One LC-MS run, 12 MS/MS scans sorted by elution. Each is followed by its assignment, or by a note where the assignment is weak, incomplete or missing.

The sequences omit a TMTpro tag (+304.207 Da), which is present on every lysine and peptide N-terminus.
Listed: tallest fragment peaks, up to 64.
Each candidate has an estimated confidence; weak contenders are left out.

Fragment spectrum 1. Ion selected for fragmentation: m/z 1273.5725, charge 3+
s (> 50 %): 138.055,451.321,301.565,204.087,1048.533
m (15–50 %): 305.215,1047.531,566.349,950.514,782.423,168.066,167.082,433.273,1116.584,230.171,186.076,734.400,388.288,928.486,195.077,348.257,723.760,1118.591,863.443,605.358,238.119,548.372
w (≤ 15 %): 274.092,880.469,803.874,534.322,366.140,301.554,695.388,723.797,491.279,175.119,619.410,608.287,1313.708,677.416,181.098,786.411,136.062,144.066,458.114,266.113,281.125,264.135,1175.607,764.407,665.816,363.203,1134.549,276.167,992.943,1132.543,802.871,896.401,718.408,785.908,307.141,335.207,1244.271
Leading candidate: QTAEEM[+15.9949]EGQSQEADGVNTT[+79.9663]PVPS[+79.9663]PASEDK selected as M+2, probability 0.50; else QTAEEM[+15.9949]EGQS[+79.9663]QEADGVNTTPVPS[+79.9663]PASEDK selected as M+2, probability 0.20; else QTAEEM[+15.9949]EGQSQEADGVNT[+79.9663]TPVPS[+79.9663]PASEDK selected as M+2, probability 0.15
Too few site-determining ions to place the modification firmly.
Interpreted peaks (top candidate): 305.215 whole tag; 433.273 b1; 451.321 y1; 534.322 b2; 566.349 y2; 605.358 b3; 695.388 y3; 734.400 b4; 764.407 y4-18; 782.423 y4; 863.443 b5; 950.514 y6; 1116.584 y8-98; 1132.543 b8-64

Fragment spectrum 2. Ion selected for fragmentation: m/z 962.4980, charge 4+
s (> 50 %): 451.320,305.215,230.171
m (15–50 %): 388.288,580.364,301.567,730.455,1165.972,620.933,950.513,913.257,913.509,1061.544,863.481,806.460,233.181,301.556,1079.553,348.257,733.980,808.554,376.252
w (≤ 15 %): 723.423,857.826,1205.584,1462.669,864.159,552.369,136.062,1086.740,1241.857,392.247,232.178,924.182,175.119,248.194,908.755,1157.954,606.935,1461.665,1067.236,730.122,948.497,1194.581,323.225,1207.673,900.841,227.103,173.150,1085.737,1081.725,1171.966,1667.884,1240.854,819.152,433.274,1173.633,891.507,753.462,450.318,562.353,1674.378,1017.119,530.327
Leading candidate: AKKPESSKDS[+79.9663]S[+79.9663]EDESGPEEK selected as M+2, probability 0.20; else AKKPESS[+79.9663]KDS[+79.9663]SEDESGPEEK selected as M+2, probability 0.20; else AKKPESS[+79.9663]KDSS[+79.9663]EDESGPEEK selected as M+2, probability 0.15; else AKKPES[+79.9663]S[+79.9663]KDSSEDESGPEEK selected as M+2, probability 0.15
Too few site-determining ions to place the modification firmly.
Interpreted peaks (top candidate): 305.215 whole tag; 348.257 a1; 376.252 b1; 451.320 y1; 562.353 y2-18; 580.364 y2; 620.933 b3(2+); 730.122 b9(3+); 730.455 b9(3+) isotope; 733.980 b5(2+); 806.460 y4; 808.554 b2; 863.481 y5; 948.497 internal-PESSKD; 950.513 y6; 1061.544 y7-18; 1079.553 y7; 1194.581 y8; 1240.854 b3; 1241.857 b3 isotope

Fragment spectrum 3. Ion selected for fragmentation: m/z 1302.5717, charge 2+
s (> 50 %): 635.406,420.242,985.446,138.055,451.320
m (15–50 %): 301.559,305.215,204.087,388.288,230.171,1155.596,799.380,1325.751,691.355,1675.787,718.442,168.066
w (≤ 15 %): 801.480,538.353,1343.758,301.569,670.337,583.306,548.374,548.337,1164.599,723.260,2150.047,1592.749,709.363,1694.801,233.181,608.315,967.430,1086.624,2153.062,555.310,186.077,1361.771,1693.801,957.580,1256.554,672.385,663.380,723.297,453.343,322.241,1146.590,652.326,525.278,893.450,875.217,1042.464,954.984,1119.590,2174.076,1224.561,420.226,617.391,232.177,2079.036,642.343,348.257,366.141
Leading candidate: DYSEADGLS[+79.9663]ERT[+79.9663]T[+79.9663]PSK, probability 0.85
Cleavages seen: 9 of 15
Interpreted peaks: 305.215 whole tag; 420.242 b1; 451.320 y1; 538.353 y2; 555.310 a2; 583.306 b2; 617.391 y3-18; 635.406 y3; 642.343 a3; 652.326 b3-18; 670.337 b3; 718.442 y4-98; 799.380 b4; 967.430 b6-18; 985.446 b6; 1042.464 b7; 1224.561 b9-98

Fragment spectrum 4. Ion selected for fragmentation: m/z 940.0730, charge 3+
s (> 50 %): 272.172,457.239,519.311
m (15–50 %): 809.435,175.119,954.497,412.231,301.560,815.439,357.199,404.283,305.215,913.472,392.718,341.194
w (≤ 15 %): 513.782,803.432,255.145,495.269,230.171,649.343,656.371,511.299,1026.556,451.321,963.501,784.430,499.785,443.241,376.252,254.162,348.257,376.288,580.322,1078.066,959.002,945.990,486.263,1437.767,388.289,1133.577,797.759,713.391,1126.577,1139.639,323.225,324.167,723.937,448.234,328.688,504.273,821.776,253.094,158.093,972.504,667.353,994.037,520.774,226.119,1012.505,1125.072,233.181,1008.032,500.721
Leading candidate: VDHGAEIITQS[+79.9663]PS[+79.9663]RS[+79.9663]SVAS[+79.9663]PR, probability 0.25; else VDHGAEIITQS[+79.9663]PS[+79.9663]RSS[+79.9663]VAS[+79.9663]PR, probability 0.25; else VDHGAEIITQS[+79.9663]PSRS[+79.9663]S[+79.9663]VAS[+79.9663]PR, probability 0.20; else VDHGAEIITQSPS[+79.9663]RS[+79.9663]S[+79.9663]VAS[+79.9663]PR, probability 0.10
Too few site-determining ions to place the modification firmly.
Interpreted peaks (top candidate): 158.093 y1-17; 175.119 y1; 253.094 internal-DH; 254.162 y2-18; 255.145 y2-17; 272.172 y2; 305.215 whole tag; 328.688 b3(2+); 341.194 y3-98; 357.199 b4(2+); 376.288 a1; 392.718 b5(2+); 404.283 b1; 412.231 y4-98; 448.234 b6-18(2+); 457.239 b6(2+); 511.299 y5-98; 513.782 b7(2+); 519.311 b2; 656.371 b3; 713.391 b4; 784.430 b5; 913.472 b6; 1026.556 b7; 1139.639 b8; 1437.767 b11-98

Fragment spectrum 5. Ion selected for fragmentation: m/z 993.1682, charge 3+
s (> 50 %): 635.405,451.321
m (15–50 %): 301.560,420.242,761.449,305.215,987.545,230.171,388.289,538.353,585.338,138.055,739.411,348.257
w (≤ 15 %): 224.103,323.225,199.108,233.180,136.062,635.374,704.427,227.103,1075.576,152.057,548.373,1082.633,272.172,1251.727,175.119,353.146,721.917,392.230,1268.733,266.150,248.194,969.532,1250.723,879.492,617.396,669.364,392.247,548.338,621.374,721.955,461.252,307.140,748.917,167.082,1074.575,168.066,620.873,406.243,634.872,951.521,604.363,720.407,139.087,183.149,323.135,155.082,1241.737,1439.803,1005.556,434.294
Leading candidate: DKTESVTS[+79.9663]GPLSPEGS[+79.9663]PSK selected as M+2, probability 0.55; else DKTESVT[+79.9663]SGPLSPEGS[+79.9663]PSK selected as M+2, probability 0.20; else DKTESVTSGPLS[+79.9663]PEGS[+79.9663]PSK selected as M+2, probability 0.15
Too few site-determining ions to place the modification firmly.
Interpreted peaks (top candidate): 155.082 internal-GP; 199.108 internal-PE-28; 227.103 internal-PE; 305.215 whole tag; 392.247 a1; 420.242 b1; 434.294 y1-17; 451.321 y1; 538.353 y2; 585.338 b5(2+); 617.396 y3-18; 634.872 b6(2+); 635.374 b6(2+) isotope; 635.405 y3; 704.427 y4-98; 761.449 y5-98; 987.545 y7-98; 1074.575 y8-98; 1075.576 y8-98 isotope; 1082.633 b4; 1250.723 b6-18; 1251.727 b6-18 isotope; 1268.733 b6

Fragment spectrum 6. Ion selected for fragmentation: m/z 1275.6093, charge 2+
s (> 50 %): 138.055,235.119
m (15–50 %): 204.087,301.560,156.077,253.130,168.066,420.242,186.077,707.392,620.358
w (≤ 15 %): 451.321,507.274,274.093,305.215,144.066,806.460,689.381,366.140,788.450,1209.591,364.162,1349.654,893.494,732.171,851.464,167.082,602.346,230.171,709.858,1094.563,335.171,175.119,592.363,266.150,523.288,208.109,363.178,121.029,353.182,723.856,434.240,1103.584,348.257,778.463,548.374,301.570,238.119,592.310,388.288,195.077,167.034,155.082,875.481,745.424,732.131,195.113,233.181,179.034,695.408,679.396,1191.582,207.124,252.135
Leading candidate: DSLSVSSNDAS[+79.9663]PPASVASLQPH, probability 0.98
Cleavages seen: 11 of 21
Peptide ends: one end was not made by the enzyme
Interpreted peaks: 156.077 y1; 235.119 y2-18; 253.130 y2; 266.150 internal-PPA; 305.215 whole tag; 353.182 internal-PPAS; 363.178 y3-18; 364.162 y3-17; 420.242 b1; 507.274 b2; 523.288 internal-PPASVA; 592.363 a3; 602.346 b3-18; 620.358 b3; 679.396 a4; 689.381 b4-18; 707.392 b4; 778.463 a5; 788.450 b5-18; 806.460 b5; 875.481 b6-18; 893.494 b6; 1094.563 b8; 1103.584 y11; 1191.582 b9-18; 1209.591 b9; 1349.654 b11-98

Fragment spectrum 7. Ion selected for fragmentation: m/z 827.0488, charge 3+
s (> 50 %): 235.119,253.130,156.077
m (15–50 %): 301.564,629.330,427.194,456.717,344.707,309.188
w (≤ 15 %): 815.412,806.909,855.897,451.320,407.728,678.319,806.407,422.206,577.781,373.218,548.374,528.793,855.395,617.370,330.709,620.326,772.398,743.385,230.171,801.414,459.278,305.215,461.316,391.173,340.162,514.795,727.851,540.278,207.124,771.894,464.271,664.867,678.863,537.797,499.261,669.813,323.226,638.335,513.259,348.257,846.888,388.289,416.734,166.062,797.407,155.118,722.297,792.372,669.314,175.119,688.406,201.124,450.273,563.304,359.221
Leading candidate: unknown

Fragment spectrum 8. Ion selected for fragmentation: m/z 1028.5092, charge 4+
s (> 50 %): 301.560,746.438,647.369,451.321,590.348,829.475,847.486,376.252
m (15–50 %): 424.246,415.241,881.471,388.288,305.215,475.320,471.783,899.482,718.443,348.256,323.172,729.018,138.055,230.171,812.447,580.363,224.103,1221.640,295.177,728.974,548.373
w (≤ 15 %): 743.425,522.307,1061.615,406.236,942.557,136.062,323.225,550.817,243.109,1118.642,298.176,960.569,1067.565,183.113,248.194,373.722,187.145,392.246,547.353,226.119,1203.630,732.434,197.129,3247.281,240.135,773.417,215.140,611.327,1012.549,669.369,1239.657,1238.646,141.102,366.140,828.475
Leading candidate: AVDGVTLTGINQTGDQS[+79.9663]GQNKPGSVSS[+79.9663]YEK selected as M+1, probability 0.45; else AVDGVTLTGINQT[+79.9663]GDQSGQNKPGSVSS[+79.9663]YEK selected as M+1, probability 0.30; else AVDGVTLT[+79.9663]GINQTGDQSGQNKPGSVSS[+79.9663]YEK selected as M+1, probability 0.10; else AVDGVTLTGINQTGDQSGQNKPGS[+79.9663]VSS[+79.9663]YEK selected as M+1, probability 0.05
Too few site-determining ions to place the modification firmly.
Interpreted peaks (top candidate): 187.145 internal-TL-28; 197.129 internal-TL-18; 215.140 internal-TL; 243.109 internal-NQ; 305.215 whole tag; 348.256 a1; 376.252 b1; 451.321 y1; 475.320 b2; 547.353 internal-NK; 580.363 y2; 590.348 b3; 647.369 b4; 718.443 a5; 732.434 internal-GQNK; 743.425 y3; 746.438 b5; 812.447 y4-98; 829.475 b6-18; 847.486 b6; 899.482 y5-98; 942.557 b7-18; 960.569 b7; 1061.615 b8; 1118.642 b9; 1239.657 y9-98

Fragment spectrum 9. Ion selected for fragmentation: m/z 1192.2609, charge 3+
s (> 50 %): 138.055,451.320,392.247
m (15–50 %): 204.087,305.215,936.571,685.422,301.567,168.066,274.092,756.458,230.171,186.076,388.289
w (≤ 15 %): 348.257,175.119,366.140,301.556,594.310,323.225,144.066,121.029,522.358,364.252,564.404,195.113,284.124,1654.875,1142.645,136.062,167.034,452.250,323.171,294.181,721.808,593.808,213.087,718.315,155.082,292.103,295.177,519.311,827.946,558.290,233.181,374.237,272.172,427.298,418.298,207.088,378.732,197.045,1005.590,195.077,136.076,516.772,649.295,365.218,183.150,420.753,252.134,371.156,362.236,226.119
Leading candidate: SPPVAM[+15.9949]ETASTGMAAVPDALDHS[+79.9663]PSSTLK selected as M+2, probability 0.75; else SPPVAM[+15.9949]ET[+79.9663]ASTGMAAVPDALDHSPSSTLK selected as M+2, probability 0.15
Too few site-determining ions to place the modification firmly.
Interpreted peaks (top candidate): 284.124 internal-PDA; 294.181 internal-PPV; 305.215 whole tag; 364.252 a1; 365.218 internal-PPVA; 392.247 b1; 451.320 y1; 564.404 y2; 649.295 internal-PDALDH; 685.422 b4; 756.458 b5; 936.571 y6; 1005.590 y7-98; 1142.645 y8-98

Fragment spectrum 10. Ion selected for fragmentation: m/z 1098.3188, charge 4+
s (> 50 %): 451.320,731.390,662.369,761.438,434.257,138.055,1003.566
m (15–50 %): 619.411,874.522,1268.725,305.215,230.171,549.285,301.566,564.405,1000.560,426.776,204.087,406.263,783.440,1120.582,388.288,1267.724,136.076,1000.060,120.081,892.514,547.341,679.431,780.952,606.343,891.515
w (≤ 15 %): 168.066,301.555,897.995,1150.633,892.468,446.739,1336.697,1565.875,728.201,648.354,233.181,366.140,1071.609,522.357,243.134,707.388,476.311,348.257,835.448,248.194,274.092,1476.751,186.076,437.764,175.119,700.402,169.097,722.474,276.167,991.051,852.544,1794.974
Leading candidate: EIDVLEFGESAPAASKENSAAPSPGRPQSAS[+79.9663]PAK selected as M+2, probability 0.55; else EIDVLEFGESAPAASKENSAAPS[+79.9663]PGRPQSASPAK selected as M+2, probability 0.25; else EIDVLEFGESAPAASKENSAAPSPGRPQS[+79.9663]ASPAK selected as M+2, probability 0.05
Too few site-determining ions to place the modification firmly.
Interpreted peaks (top candidate): 120.081 immonium F; 169.097 internal-AP; 243.134 internal-LE; 305.215 whole tag; 406.263 a1; 434.257 b1; 451.320 y1; 522.357 y2; 547.341 b2; 619.411 y3; 662.369 b3; 761.438 b4; 783.440 y13-98(2+); 874.522 b5; 897.995 y16-98(2+); 1003.566 b6; 1071.609 y8-98; 1150.633 b7; 1336.697 b9; 1476.751 b11-18; 1565.875 y13-98; 1794.974 y16-98

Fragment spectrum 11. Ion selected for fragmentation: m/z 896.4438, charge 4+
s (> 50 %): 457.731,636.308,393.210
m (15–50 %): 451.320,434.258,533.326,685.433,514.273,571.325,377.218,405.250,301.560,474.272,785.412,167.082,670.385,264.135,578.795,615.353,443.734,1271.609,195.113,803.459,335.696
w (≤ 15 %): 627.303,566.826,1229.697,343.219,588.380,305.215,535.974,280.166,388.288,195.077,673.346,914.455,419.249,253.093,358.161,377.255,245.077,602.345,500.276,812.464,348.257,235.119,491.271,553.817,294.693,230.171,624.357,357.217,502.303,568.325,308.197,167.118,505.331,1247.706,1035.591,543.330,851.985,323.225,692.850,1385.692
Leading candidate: EVHDELEDLPSPPPPLS[+79.9663]PPPTTS[+79.9663]PHK selected as M+1, probability 0.45; else EVHDELEDLPS[+79.9663]PPPPLSPPPTTS[+79.9663]PHK selected as M+1, probability 0.20; else EVHDELEDLPSPPPPLS[+79.9663]PPPT[+79.9663]TSPHK selected as M+1, probability 0.15; else EVHDELEDLPSPPPPLS[+79.9663]PPPTT[+79.9663]SPHK selected as M+1, probability 0.10
Too few site-determining ions to place the modification firmly.
Interpreted peaks (top candidate): 167.118 internal-PP-28; 195.113 internal-PP; 235.119 internal-PH; 245.077 internal-DE; 253.093 internal-HD; 294.693 y2(2+); 305.215 whole tag; 308.197 internal-PPL; 335.696 b3(2+); 343.219 y3(2+); 358.161 internal-DEL; 393.210 b4(2+); 405.250 internal-PPPL; 434.258 b1; 451.320 y1; 457.731 b5(2+); 502.303 internal-PPPPL; 505.331 a2; 514.273 b6(2+); 533.326 b2; 578.795 b7(2+); 588.380 y2; 624.357 y9-98(2+); 627.303 b8-18(2+); 636.308 b8(2+); 670.385 b3; 673.346 y9(2+); 685.433 y3; 692.850 b9(2+); 785.412 b4; 914.455 b5; 1247.706 y9-98; 1271.609 b8

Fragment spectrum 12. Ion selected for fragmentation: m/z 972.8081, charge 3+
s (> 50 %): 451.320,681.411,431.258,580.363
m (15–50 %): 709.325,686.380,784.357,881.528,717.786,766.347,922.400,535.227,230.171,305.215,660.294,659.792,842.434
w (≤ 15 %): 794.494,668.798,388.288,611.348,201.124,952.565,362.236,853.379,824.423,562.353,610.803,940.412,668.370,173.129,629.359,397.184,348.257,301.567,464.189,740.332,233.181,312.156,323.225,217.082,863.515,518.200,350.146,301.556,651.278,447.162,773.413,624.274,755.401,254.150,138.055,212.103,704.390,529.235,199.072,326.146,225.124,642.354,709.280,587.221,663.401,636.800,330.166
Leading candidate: GS[+79.9663]PTGSS[+79.9663]PNNASELSLASLTEK selected as M+1, probability 0.95
Cleavages seen: 9 of 21
Interpreted peaks: 173.129 internal-LS-28; 199.072 internal-SE-18; 201.124 internal-LS; 212.103 internal-PN; 217.082 internal-SE; 305.215 whole tag; 312.156 internal-SEL-18; 326.146 internal-PNN; 330.166 internal-SEL; 362.236 b1; 397.184 internal-PNNA; 431.258 b2-98; 451.320 y1; 529.235 b2; 562.353 y2-18; 580.363 y2; 629.359 b4-98; 663.401 y3-18; 681.411 y3; 686.380 b5-98; 709.325 b4-18; 766.347 b5-18; 773.413 b6-98; 784.357 b5; 794.494 y4; 853.379 b6-18; 863.515 y5-18; 881.528 y5; 940.412 b7-98; 952.565 y6

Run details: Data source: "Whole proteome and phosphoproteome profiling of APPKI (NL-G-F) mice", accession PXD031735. The sample was obtained from Mus musculus. Conditions of this sample: material: brain. The protease used was trypsin. The instrument in this experiment was Q Exactive HF; ions were fragmented by HCD.